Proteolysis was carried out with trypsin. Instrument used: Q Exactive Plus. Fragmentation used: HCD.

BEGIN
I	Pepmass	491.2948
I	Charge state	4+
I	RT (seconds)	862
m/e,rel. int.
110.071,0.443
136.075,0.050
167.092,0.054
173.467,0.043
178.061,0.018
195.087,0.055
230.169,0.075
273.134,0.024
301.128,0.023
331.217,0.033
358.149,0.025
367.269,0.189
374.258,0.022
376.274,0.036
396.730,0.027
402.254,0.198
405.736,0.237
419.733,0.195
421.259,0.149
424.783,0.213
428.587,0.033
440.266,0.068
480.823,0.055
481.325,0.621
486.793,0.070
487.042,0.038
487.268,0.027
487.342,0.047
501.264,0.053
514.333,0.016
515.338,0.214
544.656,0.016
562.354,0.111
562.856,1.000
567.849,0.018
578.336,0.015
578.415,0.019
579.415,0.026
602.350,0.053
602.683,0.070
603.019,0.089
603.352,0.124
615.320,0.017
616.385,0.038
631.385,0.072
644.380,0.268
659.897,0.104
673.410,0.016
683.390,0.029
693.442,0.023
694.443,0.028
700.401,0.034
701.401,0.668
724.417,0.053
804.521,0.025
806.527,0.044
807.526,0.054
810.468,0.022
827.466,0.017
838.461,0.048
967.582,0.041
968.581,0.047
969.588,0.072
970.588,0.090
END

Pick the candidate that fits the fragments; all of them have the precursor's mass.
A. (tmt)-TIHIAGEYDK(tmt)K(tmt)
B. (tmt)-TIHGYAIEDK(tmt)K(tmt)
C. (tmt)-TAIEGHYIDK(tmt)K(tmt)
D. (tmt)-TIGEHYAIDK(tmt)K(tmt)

Option C. Tally of matched b and y ions: 7 for A, 6 for B, 20 for C and 8 for D.

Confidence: 99%
Assigned peaks: [(110.07, "H immonium"), (136.08, "Y immonium"), (167.09, "internal GH-CO"), (195.09, "internal GH"), (230.17, "whole tag"), (273.13, "internal HY-CO"), (301.13, "internal HY"), (331.22, "b1"), (358.15, "internal GHY"), (367.27, "y2++"), (374.26, "a2"), (376.27, "y1"), (402.25, "b2"), (419.73, "b6++"), (421.26, "y6+++"), (424.78, "y3++"), (440.27, "y7+++"), (481.33, "y4++"), (486.79, "parent-H2O++++"), (487.04, "parent-NH3++++"), (487.34, "a3"), (501.26, "b7++"), (515.34, "b3"), (544.66, "y10+++"), (562.86, "y5++"), (615.32, "b9++"), (616.39, "a4"), (631.39, "y6++"), (644.38, "b4"), (659.90, "y7++"), (673.41, "a5"), (683.39, "b5-H2O"), (701.40, "b5"), (724.42, "y8++"), (810.47, "a6"), (838.46, "b6")]